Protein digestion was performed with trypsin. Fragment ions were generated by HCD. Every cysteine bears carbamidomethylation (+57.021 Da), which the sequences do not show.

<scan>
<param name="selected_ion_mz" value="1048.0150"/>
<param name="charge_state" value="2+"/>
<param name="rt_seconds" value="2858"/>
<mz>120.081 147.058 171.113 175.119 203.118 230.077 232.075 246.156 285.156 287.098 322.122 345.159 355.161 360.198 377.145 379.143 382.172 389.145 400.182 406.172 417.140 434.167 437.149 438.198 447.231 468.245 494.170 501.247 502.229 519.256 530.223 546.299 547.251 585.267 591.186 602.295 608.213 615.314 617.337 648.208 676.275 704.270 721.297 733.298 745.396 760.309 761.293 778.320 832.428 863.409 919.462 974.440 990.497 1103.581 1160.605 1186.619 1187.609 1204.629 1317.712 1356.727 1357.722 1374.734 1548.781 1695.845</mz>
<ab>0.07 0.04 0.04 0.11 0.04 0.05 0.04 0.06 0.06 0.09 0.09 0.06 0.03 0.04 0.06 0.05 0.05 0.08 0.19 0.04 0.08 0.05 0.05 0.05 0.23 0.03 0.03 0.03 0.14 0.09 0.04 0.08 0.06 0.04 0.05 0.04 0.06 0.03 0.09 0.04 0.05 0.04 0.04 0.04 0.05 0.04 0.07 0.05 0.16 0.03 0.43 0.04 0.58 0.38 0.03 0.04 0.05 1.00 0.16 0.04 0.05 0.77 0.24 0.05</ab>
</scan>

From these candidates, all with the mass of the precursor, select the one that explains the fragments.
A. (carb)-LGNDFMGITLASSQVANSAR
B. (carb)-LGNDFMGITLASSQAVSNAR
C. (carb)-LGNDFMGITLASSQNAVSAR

B; (carb)-LGNDFMGITLASSQAVSNAR.

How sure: 99%
Peak labels: {"1204.629": "y_12", "1374.734": "y_14", "990.497": "y_10", "919.462": "y_9", "1103.581": "y_11", "447.231": "y_4", "1317.712": "y_13", "832.428": "y_8", "175.119": "y_1", "287.098": "internal GND", "617.337": "y_6", "546.299": "y_5", "120.081": "imm F", "761.293": "b_7-NH3", "377.145": "internal NDF", "246.156": "y_2", "778.320": "b_7", "745.396": "y_7", "230.077": "internal ND", "434.167": "internal GNDF", "1187.609": "y_12-NH3", "1357.722": "y_14-H2O+i", "360.198": "y_3", "1186.619": "y_12-H2O", "1356.727": "y_14-H2O", "704.270": "b_6-NH3", "721.297": "b_6", "171.113": "internal GI", "760.309": "b_7-H2O", "974.440": "b_9-H2O"}